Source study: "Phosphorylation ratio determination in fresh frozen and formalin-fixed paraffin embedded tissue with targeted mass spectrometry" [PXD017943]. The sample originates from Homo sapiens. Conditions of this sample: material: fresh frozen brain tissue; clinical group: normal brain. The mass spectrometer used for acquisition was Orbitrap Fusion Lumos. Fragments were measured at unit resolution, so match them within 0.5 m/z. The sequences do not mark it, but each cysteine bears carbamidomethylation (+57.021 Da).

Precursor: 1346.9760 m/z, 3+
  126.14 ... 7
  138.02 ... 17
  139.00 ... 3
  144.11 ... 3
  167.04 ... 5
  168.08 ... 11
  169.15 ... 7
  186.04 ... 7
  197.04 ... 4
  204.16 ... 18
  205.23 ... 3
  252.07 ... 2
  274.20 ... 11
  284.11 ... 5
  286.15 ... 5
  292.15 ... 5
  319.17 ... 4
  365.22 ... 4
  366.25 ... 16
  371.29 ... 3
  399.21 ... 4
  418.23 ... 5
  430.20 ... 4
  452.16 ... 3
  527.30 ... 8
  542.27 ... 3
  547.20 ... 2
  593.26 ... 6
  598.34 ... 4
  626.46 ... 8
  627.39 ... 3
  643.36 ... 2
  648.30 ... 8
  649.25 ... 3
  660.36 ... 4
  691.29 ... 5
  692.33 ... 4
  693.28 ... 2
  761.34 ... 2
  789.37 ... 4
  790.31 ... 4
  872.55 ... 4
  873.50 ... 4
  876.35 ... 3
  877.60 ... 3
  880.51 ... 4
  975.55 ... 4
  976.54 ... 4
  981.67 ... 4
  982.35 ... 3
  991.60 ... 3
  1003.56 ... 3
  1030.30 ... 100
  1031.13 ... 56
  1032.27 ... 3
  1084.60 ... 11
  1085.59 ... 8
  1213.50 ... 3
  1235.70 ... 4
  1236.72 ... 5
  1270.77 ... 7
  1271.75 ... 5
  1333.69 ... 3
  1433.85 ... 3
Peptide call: unidentified
Neutral mass: 4037.906 Da